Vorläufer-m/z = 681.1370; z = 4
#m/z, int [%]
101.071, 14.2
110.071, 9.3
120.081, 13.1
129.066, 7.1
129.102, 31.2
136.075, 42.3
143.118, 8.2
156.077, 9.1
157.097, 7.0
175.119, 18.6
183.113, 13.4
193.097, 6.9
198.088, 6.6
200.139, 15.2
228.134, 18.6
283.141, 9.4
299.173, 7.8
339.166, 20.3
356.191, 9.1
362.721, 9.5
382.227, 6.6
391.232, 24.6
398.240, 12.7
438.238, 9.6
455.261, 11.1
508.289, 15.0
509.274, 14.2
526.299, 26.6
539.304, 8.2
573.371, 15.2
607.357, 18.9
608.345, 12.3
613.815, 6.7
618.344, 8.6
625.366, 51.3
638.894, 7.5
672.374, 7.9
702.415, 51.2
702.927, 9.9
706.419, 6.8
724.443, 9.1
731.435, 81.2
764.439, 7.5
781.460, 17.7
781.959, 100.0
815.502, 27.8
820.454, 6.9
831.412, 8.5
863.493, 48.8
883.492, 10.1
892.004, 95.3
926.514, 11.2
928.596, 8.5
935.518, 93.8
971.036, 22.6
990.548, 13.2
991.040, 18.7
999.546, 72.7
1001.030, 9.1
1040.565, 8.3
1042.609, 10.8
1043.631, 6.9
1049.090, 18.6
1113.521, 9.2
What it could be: {"QVQVAVVGASGYTGQELLRILLNHR": 0.99}
PTMs: none; Elemental formula: C120H201N37O35; Monoisotopic mass: 2720.5086 Da; From protein: N-acetyl-gamma-glutamyl-phosphate reductase (argC, B2UKZ6); Location: 3-27; Order taken from the database: Q1-V2, E16-L21, L22-H24
Explained peaks:
* 175.12 = y1 +R
* 539.30 = y4 +LNH
* 638.89 = y10 2+
* 702.93 = y11 2+ +Q
* 731.44 = y12 2+ +G
* 781.96 = y13 2+ +T
* 863.49 = y14 2+ +Y
* 892.00 = y15 2+ +G
* 935.52 = y16 2+ +S
* 971.04 = y17 2+ +A
* 999.55 = y18 2+ +G
* 1049.09 = y19 2+ +V
* 228.13 = b2 +QV
* 356.19 = b3 +Q
* 455.26 = b4 +V
* 526.30 = b5 +A
* 625.37 = b6 +V
* 781.46 = b8 +VG
* 883.49 = y15-NH3 2+
* 926.51 = y16-H2O 2+
* 990.55 = y18-H2O 2+
* 991.04 = y18-NH3 2+
* 1040.57 = y19-NH3 2+
* 339.17 = b3-NH3
* 438.24 = b4-NH3
* 508.29 = b5-H2O
* 509.27 = b5-NH3
* 607.36 = b6-H2O
* 608.35 = b6-NH3
* 706.42 = b7-H2O
* 101.07 = a1
* 200.14 = a2
* 129.07 = int. GA
* 129.10 = int. VG-CO
* 157.10 = int. VG
* 299.17 = int. QVA
* 398.24 = int. VQVA
* 110.07 = immonium H
* 136.08 = immonium Y

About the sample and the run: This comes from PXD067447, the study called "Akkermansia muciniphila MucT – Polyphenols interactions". The sample comes from Akkermansia muciniphila ATCC BAA-835. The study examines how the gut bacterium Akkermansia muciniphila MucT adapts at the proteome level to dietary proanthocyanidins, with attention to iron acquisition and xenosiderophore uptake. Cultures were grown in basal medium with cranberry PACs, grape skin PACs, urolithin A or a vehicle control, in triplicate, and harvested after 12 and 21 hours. Conditions of this sample: strain: MucT (ATCC BAA-835); material: cells; medium: basal medium; treatment: vehicle control; time: 21 h. The protein sample was treated with trypsin for digestion. Instrument used: Orbitrap Exploris 480. Fragmentation used: HCD.